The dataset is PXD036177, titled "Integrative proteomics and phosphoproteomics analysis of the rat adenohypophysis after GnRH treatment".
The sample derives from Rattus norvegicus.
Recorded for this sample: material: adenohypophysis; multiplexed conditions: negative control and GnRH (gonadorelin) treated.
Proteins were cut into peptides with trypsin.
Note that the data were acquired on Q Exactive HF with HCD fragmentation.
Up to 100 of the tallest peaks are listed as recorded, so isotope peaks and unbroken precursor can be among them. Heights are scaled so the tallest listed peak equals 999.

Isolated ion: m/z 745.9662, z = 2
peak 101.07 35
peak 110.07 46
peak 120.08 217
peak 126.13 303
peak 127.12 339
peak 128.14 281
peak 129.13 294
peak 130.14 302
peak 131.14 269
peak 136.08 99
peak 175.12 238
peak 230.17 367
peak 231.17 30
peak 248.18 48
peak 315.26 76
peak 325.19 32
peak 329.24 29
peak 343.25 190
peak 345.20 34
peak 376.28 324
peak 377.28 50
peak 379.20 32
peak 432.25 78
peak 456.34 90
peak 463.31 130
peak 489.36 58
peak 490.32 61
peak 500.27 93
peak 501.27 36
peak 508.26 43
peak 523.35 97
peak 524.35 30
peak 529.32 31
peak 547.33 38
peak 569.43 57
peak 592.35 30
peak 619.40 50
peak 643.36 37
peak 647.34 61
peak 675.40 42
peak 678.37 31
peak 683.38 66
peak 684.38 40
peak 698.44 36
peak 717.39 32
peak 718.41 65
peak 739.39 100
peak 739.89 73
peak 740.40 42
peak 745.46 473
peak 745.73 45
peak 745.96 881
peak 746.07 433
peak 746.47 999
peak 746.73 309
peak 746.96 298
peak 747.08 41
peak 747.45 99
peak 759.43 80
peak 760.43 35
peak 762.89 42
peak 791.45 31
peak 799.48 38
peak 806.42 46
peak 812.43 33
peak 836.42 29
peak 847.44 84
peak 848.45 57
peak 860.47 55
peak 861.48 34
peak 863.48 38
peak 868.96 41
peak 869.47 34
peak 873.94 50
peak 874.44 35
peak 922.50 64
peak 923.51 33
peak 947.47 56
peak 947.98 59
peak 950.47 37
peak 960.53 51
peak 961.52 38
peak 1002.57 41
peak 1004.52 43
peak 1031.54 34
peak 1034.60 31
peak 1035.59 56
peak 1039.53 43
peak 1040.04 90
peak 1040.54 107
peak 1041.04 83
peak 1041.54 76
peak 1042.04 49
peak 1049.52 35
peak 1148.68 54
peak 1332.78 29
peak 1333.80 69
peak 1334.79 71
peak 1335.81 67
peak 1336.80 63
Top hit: [TMT6plex]-LLLC[Carbamidomethyl]C[Carbamidomethyl]LLK[TMT6plex]
Chance of being right: 0.99
Modifications: a TMT 6/10/11-plex tag on the N-terminus, carbamidomethylation on C4, carbamidomethylation on C5 and a TMT 6/10/11-plex tag on K8
Elemental formula: C62[13C]8H125N13[15N]2O15S2
Mass error: +3.2 ppm
Share of listed intensity explained: 47%
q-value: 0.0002
Species: Rattus norvegicus
Neutral mass: 1489.918 Da
Order not shown by the fragments: C4-L6
What each peak is: precursor²⁺ 13C at 746.47, precursor²⁺ at 745.96, whole tag at 230.17, tag reporter at 127.12, y1 at 376.28, tag reporter at 126.13, tag reporter at 130.14, tag reporter at 129.13, tag reporter at 128.14, tag reporter at 131.14, b1 at 343.25, b2 at 456.34, a1 at 315.26, y5 at 922.50, y2 at 489.36, b3 at 569.43, y6 at 1035.59, y7 at 1148.68, y1 13C at 377.28, b6 at 1002.57, y5 13C at 923.51, whole tag 13C at 231.17